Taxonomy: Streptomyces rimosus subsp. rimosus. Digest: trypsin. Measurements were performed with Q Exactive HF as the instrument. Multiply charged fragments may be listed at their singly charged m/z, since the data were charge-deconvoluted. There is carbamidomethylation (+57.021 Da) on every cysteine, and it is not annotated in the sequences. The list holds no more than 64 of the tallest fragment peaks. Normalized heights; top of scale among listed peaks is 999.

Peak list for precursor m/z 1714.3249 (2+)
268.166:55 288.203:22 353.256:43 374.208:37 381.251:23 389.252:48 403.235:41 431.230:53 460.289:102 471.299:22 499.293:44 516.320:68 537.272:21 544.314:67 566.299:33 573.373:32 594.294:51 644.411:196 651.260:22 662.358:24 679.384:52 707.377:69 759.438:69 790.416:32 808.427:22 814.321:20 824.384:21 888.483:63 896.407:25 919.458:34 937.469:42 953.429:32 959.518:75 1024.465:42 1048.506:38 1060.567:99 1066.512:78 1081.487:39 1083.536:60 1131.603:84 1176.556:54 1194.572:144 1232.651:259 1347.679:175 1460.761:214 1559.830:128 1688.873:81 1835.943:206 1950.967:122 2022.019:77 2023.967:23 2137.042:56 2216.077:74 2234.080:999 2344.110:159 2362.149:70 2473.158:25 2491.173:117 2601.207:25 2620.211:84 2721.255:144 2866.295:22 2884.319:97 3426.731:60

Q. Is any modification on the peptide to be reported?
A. Modifications to report: none.

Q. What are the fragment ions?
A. 268.166 (b3); 288.203 (y2); 353.256 (a4); 374.208 (internal-PLY); 381.251 (b4); 389.252 (y3); 431.230 (internal-GPLY); 460.289 (y4); 516.320 (a5); 537.272 (internal-PLYY); 544.314 (b5); 573.373 (y5); 644.411 (y6); 679.384 (a6); 707.377 (b6); 759.438 (y7); 790.416 (b7-H2O); 808.427 (b7); 888.483 (y8); 919.458 (b8-H2O); 937.469 (b8); 959.518 (y9); 1048.506 (b9-H2O); 1060.567 (y10); 1066.512 (b9); 1131.603 (y11); 1176.556 (b10-H2O); 1194.572 (b10); 1232.651 (y12); 1347.679 (y13); 1460.761 (y14); 1559.830 (y15); 1688.873 (y16); 1835.943 (y17); 1950.967 (y18); 2022.019 (y19); 2137.042 (y20); 2216.077 (y21-H2O); 2234.080 (y21); 2362.149 (y22); 2473.158 (y23-H2O); 2491.173 (y23); 2620.211 (y24)

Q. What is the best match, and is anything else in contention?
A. IGPLYYTEEQPDADFEVLDTATAEDAIATLR
Match confidence: firm, 99%

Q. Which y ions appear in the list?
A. y2, y3, y4, y5, y6, y7, y8, y9, y10, y11, y12, y13, y14, y15, y16, y17, y18, y19, y20, y21, y22, y23 and y24.

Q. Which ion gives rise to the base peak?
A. At m/z 2234.080: y21, corresponding to the last 21 residues (PDADFEVLDTATAEDAIATLR), charge 1+.